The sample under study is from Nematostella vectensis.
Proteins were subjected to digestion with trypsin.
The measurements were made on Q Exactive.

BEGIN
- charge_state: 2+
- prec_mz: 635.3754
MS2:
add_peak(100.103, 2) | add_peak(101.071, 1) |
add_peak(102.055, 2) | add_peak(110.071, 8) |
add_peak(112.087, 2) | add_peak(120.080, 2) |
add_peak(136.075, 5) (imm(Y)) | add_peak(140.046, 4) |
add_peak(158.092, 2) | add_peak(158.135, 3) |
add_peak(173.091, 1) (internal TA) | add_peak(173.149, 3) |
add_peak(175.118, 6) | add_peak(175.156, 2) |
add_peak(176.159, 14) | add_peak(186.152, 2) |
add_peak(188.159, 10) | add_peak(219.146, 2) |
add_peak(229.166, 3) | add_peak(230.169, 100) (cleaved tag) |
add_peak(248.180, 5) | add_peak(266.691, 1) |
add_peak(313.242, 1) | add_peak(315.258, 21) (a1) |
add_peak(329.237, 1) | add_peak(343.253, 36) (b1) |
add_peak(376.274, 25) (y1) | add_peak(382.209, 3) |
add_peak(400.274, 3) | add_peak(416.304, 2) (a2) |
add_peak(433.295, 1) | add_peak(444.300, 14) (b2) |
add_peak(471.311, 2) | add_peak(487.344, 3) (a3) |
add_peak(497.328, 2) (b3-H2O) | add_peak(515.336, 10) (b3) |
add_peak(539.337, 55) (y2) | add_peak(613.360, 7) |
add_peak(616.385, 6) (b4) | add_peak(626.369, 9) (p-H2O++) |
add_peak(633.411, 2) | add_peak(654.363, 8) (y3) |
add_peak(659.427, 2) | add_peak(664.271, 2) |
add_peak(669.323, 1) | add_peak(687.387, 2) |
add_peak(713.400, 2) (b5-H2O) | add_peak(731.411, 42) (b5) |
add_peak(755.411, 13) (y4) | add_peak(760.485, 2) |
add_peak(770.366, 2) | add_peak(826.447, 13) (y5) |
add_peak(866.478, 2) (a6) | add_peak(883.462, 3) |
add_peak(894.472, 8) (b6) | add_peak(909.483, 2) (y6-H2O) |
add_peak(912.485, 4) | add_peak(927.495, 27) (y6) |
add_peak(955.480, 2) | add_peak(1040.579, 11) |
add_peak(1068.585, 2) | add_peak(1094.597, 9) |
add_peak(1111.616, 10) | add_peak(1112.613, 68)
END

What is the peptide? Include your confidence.
(tmt)-LTATDYK(tmt)
Assignment confidence: 0.95

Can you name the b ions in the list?
b1, b2, b3, b4, b5 and b6.